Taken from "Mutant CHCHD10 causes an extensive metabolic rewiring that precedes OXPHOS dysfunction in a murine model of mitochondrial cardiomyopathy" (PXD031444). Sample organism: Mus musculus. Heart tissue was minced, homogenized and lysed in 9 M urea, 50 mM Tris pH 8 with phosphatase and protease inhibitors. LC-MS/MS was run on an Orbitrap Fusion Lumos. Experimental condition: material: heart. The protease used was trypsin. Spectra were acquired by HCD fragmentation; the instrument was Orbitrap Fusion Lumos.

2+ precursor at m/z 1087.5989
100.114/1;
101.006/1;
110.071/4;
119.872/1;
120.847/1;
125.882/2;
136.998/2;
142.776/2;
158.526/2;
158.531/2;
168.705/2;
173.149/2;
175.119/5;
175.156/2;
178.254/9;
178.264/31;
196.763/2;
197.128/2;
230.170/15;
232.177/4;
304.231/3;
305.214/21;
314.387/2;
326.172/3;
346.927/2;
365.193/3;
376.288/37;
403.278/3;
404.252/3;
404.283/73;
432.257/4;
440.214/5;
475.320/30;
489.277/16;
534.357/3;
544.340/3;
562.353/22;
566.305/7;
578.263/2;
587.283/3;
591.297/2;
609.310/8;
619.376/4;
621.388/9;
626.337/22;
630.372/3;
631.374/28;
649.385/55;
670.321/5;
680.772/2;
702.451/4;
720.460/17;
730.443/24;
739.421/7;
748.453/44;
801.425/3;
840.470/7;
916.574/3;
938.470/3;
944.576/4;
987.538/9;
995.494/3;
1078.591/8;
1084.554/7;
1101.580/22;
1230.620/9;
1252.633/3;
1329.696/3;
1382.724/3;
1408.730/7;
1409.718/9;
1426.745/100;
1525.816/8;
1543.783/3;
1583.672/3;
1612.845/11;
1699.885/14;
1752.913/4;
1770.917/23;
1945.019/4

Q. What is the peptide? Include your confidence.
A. [TMTpro]-VASSVPVENFTIHGGLSR
Posterior probability: 99%
Competing matches: nothing close

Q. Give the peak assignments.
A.
H immonium: 110.071
y1: 175.119
internal VP: 197.128
cleaved tag: 305.214
internal PVE: 326.172
internal IHGG: 365.193
a1: 376.288
b1: 404.283
y4: 432.257
internal PVEN: 440.214
b2: 475.320
y5: 489.277
a3: 534.357
b3-H2O: 544.340
b3: 562.353
internal PVENF: 587.283
y6-NH3: 609.310
a4: 621.388
y6: 626.337
b4-H2O: 631.374
b4: 649.385
a5: 720.460
b5-H2O: 730.443
y7: 739.421
b5: 748.453
y8: 840.470
a7: 916.574
b7: 944.576
y9: 987.538
prec-H2O 2+: 1078.591
y10-NH3: 1084.554
y10: 1101.580
y11: 1230.620
y12: 1329.696
y13-H2O: 1408.730
y13-NH3: 1409.718
y13: 1426.745
y14: 1525.816
y15: 1612.845
y16: 1699.885
y17-H2O: 1752.913
y17: 1770.917